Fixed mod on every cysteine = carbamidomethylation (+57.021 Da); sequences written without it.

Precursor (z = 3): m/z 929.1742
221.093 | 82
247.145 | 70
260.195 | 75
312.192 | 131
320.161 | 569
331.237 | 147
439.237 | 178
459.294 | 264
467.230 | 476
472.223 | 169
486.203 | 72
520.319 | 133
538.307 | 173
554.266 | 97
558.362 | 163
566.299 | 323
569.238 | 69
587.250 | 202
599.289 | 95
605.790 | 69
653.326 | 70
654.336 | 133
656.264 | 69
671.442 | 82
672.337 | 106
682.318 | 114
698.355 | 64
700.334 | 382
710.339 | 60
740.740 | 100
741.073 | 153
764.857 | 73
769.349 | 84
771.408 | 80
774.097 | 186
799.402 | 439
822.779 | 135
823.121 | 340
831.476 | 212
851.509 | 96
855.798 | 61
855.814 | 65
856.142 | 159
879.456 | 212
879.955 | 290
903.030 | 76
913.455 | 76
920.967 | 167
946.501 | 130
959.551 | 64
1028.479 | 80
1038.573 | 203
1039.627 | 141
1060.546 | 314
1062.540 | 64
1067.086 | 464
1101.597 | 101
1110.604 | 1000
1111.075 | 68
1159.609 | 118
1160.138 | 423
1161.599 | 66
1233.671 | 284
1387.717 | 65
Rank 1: GYVFVSGGTDTHLALLDLRPLGLDGAK
Probability: 90%
Calculated mass: 2784.4810 Da
Error: +7.1 ppm
Bond coverage: 9 of 26
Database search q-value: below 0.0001
Observed mass: 2784.501 Da
Annotation: b2 at 221.093; b3 at 320.161; a4 at 439.237; b4 at 467.230; y10^2 at 520.319; a5 at 538.307; b5 at 566.299; b6 at 653.326; b7 at 710.339; y24^3 at 822.779; y16^2 at 851.509; y18^2 at 959.551; y20^2 at 1038.573; y10 at 1039.627; y21^2 at 1067.086; y22-H2O^2 at 1101.597; y22^2 at 1110.604; y23^2 at 1160.138; y24^2 at 1233.671

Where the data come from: Material from Adineta vaga was analysed. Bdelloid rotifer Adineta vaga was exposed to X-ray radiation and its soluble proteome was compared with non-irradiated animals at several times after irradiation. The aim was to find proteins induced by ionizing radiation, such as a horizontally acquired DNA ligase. Sample details: material: whole animal soluble protein extract. Digestion enzyme: trypsin. The data come from timsTOF Pro.